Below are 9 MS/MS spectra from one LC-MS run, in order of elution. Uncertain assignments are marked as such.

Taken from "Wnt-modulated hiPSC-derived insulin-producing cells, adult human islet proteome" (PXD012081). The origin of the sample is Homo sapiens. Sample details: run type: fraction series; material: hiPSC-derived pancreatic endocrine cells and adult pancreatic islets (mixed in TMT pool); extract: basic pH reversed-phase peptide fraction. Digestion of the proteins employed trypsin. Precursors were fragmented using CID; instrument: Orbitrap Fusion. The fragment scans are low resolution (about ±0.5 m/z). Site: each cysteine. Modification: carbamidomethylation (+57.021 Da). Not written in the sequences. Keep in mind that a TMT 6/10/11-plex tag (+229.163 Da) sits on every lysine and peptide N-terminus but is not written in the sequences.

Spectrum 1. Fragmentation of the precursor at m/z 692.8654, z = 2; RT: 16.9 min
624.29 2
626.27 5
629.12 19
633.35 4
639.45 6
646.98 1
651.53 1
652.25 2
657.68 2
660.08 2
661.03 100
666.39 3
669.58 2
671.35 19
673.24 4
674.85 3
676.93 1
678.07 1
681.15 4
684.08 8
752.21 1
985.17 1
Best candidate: M(ox)IM(ox)DQEK (prob. 0.60)
Fragment annotation:
- precursor-H2O++, 684.08
- y3, 633.35

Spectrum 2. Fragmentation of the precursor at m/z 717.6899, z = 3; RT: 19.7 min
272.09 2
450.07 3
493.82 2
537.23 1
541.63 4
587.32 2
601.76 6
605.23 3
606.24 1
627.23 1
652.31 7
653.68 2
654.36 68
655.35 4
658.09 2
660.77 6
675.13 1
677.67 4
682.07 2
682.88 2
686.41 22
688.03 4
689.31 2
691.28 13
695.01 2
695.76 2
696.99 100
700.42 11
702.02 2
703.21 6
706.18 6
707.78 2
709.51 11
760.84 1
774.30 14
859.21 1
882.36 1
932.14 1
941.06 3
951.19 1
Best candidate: RLAAQESSETEDM(ox)SVPR (prob. 0.90)
Fragment annotation:
- b12++, 774.30
- y6-NH3, 703.21
- b6++, 450.07
- y5, 605.23

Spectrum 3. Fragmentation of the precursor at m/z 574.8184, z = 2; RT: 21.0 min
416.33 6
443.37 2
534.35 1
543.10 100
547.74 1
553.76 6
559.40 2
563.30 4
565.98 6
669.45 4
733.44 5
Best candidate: QIM(ox)DQLR (prob. 0.60)
Fragment annotation:
- y3, 416.33
- precursor-H2O++, 565.98
- b4, 733.44
- a2, 443.37

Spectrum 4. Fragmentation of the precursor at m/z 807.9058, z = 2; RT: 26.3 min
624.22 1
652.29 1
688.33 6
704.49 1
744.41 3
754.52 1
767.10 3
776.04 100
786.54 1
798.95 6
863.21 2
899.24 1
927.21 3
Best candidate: DCFM(ox)QPGGTK (prob. 0.90)
Fragment annotation:
- y5, 688.33
- b5, 927.21

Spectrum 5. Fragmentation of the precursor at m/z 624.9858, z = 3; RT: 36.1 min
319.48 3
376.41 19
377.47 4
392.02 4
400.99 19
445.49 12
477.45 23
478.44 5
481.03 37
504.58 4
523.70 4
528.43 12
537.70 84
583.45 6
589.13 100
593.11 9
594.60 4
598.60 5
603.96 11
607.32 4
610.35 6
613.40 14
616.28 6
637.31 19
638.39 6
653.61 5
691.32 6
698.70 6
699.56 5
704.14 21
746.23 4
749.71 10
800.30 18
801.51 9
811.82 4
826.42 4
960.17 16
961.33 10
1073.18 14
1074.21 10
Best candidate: DAETNEAIYCTK (prob. 0.90)
Fragment annotation:
- b8++, 537.70
- b7++, 481.03
- y2, 477.45
- y4++, 400.99
- y3, 637.31
- y1, 376.41
- y4, 800.30
- b7, 960.17
- b6++, 445.49
- b8-H2O++, 528.43
- b11++, 749.71
- b7 isotope, 961.33
- y3 isotope, 638.39
- b10++, 698.70
- y2 isotope, 478.44
- y1 isotope, 377.47

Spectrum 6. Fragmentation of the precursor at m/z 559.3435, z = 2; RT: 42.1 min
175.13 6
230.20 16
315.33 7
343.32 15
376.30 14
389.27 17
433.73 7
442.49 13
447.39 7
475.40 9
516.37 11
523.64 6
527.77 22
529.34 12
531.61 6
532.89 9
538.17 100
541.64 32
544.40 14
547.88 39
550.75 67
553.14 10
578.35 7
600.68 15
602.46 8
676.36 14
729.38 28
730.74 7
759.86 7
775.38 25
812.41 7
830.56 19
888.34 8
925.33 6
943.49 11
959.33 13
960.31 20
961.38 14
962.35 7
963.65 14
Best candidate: LVSAETLR (prob. 0.99)
Fragment annotation:
- precursor-H2O++, 550.75
- b5, 729.38
- y7, 775.38
- b6, 830.56
- y3, 389.27
- b1, 343.32
- y6, 676.36
- b2, 442.49
- b3, 529.34
- b7, 943.49
- b6-H2O, 812.41
- a1, 315.33
- y1, 175.13

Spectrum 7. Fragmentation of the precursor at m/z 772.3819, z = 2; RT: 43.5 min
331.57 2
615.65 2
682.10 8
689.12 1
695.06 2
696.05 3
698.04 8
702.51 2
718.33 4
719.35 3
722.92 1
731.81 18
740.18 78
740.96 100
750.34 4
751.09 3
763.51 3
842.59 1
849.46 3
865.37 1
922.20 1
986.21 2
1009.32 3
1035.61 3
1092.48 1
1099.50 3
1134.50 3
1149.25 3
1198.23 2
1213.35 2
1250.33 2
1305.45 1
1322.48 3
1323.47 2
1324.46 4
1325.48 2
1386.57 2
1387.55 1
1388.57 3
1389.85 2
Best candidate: TGM(ox)CFSGLVNGR (prob. 0.90)
Fragment annotation:
- b8, 1099.50
- precursor-H2O++, 763.51
- y9, 1009.32
- y8, 849.46
- y7, 702.51

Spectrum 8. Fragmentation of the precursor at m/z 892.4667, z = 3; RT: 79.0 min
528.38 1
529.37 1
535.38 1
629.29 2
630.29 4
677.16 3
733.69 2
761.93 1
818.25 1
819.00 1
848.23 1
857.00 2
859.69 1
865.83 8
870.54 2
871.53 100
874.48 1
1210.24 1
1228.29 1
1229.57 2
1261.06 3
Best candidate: ALIERPSQNNIGIQTM(ox)ECSLR (prob. 0.90)
Fragment annotation:
- b10++, 677.16
- b11++, 733.69

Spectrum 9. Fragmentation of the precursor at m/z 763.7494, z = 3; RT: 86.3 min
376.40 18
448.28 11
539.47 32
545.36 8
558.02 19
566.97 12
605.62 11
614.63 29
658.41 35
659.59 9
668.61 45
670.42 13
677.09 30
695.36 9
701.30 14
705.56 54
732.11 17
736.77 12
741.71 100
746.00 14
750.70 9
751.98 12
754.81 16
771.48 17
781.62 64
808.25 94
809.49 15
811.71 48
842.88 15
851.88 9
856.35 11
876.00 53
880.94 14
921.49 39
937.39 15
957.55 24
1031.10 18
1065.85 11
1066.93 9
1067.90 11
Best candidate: HNDVIPTM(ox)AQGVIEYK (prob. 0.99)
Fragment annotation:
- y11++, 741.71
- y4, 781.62
- b11++, 705.56
- b14++, 876.00
- b13++, 811.71
- y3, 668.61
- y2, 539.47
- b10++, 677.09
- b15++, 957.55
- y1, 376.40
- b12-H2O++, 746.00
- y7, 1065.85
- y7 isotope, 1066.93
- b4, 695.36